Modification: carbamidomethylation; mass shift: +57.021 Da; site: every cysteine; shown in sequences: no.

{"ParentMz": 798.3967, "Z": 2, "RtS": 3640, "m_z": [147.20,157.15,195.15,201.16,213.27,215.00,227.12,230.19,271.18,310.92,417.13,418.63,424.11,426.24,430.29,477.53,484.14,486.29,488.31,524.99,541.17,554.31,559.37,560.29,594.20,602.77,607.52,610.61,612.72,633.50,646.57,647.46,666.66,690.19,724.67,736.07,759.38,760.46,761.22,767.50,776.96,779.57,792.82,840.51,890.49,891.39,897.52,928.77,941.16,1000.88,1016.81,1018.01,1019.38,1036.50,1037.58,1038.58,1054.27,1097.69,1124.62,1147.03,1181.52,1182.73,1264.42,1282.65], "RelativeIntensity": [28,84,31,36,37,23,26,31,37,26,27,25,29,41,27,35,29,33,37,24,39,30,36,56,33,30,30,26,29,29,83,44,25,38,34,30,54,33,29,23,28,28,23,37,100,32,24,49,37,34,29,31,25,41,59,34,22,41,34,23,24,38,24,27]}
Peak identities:
ion	m/z
y5	488.31
y7 +SA	646.57
y8 +I	759.38
y9 +M	890.49
y10 +F	1037.58
y11 +S	1124.62
y12 +G	1181.52
y13 +T	1282.65
y3-H2O	271.18
a2 or y1-H2O	157.15
y6 or b6	559.37
y7 isotope	647.46
y8 isotope	760.46
y9 isotope	891.39
y10 isotope	1038.58
Best hit: AIETGSFMISAAQGGR
How sure: secure, 99%
Monoisotopic mass: 1594.7773 Da
Precursor mass error: +0.9 ppm
Matched intensity: 32%

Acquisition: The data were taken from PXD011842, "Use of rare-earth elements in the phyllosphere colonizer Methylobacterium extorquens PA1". In terms of species, the sample is from Methylorubrum extorquens PA1. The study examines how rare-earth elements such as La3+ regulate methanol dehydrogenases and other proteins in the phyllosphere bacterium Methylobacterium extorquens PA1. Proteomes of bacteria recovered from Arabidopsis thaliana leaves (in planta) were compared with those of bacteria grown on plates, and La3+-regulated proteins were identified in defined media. Experimental condition: strain: PA1; material: bacterial cells. For digestion, trypsin was used. Measured on Orbitrap Fusion (HCD). Fragments were measured at unit resolution, so match them within 0.5 m/z.